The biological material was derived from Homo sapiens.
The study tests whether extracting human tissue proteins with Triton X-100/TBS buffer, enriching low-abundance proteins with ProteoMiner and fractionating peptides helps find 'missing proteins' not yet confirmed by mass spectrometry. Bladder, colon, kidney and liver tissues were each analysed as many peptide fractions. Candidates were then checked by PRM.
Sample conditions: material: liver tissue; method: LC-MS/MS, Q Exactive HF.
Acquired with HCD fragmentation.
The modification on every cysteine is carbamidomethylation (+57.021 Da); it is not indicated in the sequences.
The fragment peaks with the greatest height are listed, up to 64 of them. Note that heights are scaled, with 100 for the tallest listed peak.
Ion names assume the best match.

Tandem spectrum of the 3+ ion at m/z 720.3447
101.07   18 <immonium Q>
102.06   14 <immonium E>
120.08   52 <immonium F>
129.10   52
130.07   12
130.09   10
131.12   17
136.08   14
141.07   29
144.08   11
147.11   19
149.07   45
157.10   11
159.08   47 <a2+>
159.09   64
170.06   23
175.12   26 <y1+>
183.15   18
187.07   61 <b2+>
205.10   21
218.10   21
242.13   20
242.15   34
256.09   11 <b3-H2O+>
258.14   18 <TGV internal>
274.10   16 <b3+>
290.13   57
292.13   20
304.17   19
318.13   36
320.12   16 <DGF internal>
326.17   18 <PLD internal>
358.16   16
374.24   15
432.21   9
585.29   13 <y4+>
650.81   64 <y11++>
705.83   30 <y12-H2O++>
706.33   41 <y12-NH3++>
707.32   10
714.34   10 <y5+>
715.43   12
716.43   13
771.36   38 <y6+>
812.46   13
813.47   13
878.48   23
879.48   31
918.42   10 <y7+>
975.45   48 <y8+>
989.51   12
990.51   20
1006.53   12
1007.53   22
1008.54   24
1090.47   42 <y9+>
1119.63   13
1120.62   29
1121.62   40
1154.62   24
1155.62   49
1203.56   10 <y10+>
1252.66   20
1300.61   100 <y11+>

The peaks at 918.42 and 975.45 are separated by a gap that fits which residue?
Observed 57.03, residue mass 57.02, matched to glycine (G).

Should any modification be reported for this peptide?
None to report.

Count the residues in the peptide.
Residue count: 20.

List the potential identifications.
#1 GESSTGVLQPLDGFGELCHR, secure